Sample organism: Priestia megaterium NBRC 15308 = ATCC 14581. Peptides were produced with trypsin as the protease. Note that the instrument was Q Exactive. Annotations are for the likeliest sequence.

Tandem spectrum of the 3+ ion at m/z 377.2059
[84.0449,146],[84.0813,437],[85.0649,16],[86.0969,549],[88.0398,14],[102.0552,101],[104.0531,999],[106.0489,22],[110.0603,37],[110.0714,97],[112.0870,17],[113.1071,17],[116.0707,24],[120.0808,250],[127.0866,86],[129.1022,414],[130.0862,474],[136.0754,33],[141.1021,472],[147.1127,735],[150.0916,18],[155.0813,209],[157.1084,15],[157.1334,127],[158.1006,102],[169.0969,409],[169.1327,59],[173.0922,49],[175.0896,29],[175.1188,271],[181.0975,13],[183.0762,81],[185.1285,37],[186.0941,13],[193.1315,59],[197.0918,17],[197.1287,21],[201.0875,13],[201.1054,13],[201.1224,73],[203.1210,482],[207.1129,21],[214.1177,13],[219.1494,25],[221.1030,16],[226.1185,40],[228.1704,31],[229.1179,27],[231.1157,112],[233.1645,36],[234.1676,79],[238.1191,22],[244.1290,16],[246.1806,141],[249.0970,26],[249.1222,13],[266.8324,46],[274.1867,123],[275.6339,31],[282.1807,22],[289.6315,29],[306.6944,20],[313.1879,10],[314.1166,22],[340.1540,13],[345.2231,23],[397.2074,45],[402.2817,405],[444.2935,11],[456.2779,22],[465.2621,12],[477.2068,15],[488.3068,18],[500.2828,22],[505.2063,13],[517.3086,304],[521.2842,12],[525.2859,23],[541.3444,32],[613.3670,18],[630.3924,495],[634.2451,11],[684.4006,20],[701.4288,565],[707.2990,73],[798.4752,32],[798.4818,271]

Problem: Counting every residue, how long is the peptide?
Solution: It has 10 residues.

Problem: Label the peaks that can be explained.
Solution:
84.04	Imm-E-H2O
84.08	Imm-K-NH3
86.10	Imm-L/I
88.04	Imm-D
102.06	a(1)
104.05	Imm-M
112.09	Imm-R-NH3
141.10	int PA-CO
157.11	y(1)-H2O
157.13	int AL-CO
169.10	int PA
173.09	a(2)
175.12	y(1)
183.08	b(2)-H2O
185.13	int AL
193.13	y(3)-NH3++
201.09	b(2)
201.12	int LD-CO
228.17	int KV
229.12	int LD
244.13	int DK
266.83	y(7)+++
274.19	y(2)
282.18	int PAL
306.69	y(5)-H2O++
314.12	b(3)-H2O
397.21	int PALD
402.28	y(3)
456.28	int LDKV
465.26	y(8)++
500.28	y(4)-NH3
517.31	y(4)
613.37	y(5)-NH3
630.39	y(5)
684.40	y(6)-NH3
701.43	y(6)
798.48	y(7)

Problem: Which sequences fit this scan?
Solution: EAMPALDKVR
Probability: 0.99
Alternatives: none